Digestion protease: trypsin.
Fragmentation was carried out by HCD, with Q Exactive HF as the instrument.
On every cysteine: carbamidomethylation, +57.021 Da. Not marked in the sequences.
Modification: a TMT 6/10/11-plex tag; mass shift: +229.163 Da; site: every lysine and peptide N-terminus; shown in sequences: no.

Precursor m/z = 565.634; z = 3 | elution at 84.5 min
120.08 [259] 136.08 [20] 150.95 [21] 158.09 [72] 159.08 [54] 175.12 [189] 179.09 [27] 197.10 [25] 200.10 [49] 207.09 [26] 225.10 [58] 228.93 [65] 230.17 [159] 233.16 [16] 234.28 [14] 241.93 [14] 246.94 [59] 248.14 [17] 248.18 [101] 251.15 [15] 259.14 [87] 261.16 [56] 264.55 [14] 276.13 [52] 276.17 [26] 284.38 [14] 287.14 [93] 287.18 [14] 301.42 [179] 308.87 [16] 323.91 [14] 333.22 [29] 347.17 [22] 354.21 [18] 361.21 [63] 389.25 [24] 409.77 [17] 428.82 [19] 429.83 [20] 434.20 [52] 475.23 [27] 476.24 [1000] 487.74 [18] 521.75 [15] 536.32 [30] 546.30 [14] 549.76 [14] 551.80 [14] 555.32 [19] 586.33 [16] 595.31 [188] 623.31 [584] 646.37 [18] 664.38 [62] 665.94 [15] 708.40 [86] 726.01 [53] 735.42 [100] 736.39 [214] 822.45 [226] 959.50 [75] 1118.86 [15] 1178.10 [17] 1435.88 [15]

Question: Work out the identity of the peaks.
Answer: 175.12 is y1 +R, 276.17 is y2 +T, 389.25 is y3 +L, 536.32 is y4 +F, 664.38 is y5 +Q, 735.42 is y6 +A, 822.45 is y7 +S, 959.50 is y8 +H, 361.21 is b1 +M, 476.24 is b2 +D, 623.31 is b3 +F, 736.39 is b4 +I, 158.09 is y1-NH3, 259.14 is y2-NH3, 646.37 is y5-H2O, 333.22 is a1, 595.31 is a3, 708.40 is a4, 159.08 is SA internal, 197.10 is HS-CO internal, 200.10 is AQ internal, 207.09 is HS-H2O internal, 225.10 is HS internal, 233.16 is FI-CO internal, 248.14 is QF-CO internal, 251.15 is IH internal, 261.16 is FI internal, 276.13 is QF internal, 287.14 is SAQ internal, 347.17 is AQF internal, 434.20 is SAQF internal, 120.08 is Imm-F, 230.17 is cleaved tag

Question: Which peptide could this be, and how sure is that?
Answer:
#1 MDFIHSAQFLTR (0.99)